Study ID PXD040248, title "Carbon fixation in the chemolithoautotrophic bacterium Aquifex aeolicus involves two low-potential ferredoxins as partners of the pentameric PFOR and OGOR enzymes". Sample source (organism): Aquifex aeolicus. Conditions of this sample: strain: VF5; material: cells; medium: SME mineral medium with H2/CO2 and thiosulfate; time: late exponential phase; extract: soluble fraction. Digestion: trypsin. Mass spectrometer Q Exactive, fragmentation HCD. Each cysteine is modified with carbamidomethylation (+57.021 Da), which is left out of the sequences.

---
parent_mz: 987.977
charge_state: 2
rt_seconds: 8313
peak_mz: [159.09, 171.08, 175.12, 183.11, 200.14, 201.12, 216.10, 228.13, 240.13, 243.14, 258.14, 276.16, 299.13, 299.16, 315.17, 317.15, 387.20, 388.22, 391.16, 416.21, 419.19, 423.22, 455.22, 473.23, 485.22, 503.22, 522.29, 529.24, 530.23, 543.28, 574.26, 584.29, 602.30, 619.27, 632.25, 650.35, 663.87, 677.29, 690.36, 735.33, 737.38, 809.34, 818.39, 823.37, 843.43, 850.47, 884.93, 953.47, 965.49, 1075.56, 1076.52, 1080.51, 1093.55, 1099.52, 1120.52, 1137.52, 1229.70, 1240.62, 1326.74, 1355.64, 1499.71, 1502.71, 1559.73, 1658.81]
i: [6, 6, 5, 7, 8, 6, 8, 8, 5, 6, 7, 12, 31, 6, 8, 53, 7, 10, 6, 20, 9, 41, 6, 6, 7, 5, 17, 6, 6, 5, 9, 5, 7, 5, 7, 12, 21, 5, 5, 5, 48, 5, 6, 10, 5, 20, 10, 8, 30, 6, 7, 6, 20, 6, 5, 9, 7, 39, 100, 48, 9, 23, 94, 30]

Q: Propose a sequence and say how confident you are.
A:
- TSQVGFDFQDISQVFEK	0.99

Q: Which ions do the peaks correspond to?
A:
1559.73 → y13
317.15 → b3
1355.64 → y11
737.38 → y6
423.22 → y3
1240.62 → y10
299.13 → b3-H2O
1658.81 → y14
965.49 → y8
1502.71 → y12
1093.55 → y9
850.47 → y7
416.21 → b4
522.29 → y4
650.35 → y5
276.16 → y2
388.22 → a4
884.93 → y15-H2O^2+
419.19 → internal VGFD
200.14 → internal QV-CO
228.13 → internal QV
216.10 → internal SQ
315.17 → internal SQV
258.14 → y2-H2O
1076.52 → y9-NH3
183.11 → internal IS-H2O
602.30 → b6-H2O
391.16 → internal DFQ
201.12 → internal IS
473.23 → b5
171.08 → b2-H2O
455.22 → b5-H2O
735.33 → b7

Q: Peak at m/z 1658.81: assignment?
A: At m/z 1658.81 the ion is y14, which denotes the last 14 residues (VGFDFQDISQVFEK), charge 1+.

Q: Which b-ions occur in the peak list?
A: b3, b4, b5 and b7.

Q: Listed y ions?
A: y2, y3, y4, y5, y6, y7, y8, y9, y10, y11, y12, y13 and y14.

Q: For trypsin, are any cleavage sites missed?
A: Zero.